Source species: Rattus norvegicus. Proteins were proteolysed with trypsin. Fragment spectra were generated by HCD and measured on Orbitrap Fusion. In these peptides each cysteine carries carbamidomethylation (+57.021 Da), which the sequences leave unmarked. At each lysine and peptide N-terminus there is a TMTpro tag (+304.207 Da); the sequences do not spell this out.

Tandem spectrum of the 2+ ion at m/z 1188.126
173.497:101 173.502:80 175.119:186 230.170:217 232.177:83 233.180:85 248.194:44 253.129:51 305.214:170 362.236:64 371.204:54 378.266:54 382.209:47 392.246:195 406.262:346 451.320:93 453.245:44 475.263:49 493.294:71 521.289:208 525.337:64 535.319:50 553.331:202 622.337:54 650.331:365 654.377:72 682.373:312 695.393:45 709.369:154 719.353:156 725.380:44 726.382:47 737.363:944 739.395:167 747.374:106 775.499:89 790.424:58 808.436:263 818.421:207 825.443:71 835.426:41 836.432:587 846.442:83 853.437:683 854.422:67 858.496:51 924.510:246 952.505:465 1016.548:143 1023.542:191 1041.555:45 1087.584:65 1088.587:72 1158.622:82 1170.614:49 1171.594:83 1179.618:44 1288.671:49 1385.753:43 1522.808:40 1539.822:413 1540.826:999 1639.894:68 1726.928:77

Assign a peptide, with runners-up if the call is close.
{"SEESVPGGGLAAGLVSANSNVR": "high"}

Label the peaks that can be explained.
175.119 -> y1, 305.214 -> tag ion, 371.204 -> y3-NH3, 382.209 -> internal PGGGL, 392.246 -> b1, 453.245 -> internal PGGGLA, 475.263 -> y4, 493.294 -> a2, 521.289 -> b2, 622.337 -> a3, 650.331 -> b3, 709.369 -> a4, 719.353 -> b4-H2O, 737.363 -> b4, 747.374 -> y7, 808.436 -> a5, 818.421 -> b5-H2O, 836.432 -> b5, 846.442 -> y8, 1016.548 -> y10, 1087.584 -> y11, 1088.587 -> y11 13C, 1158.622 -> y12, 1179.618 -> precursor-NH3^2, 1288.671 -> b11, 1385.753 -> y15, 1522.808 -> y17-NH3, 1539.822 -> y17

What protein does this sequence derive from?
Ral GTPase-activating protein subunit alpha-1 (Ralgapa1, O55007), residues 1574 to 1595.

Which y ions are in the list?
y1, y4, y7, y8, y10, y11, y12, y15 and y17.

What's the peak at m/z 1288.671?
The ion b11 accounts for m/z 1288.671: the first 11 residues (SEESVPGGGLA), charge 1+.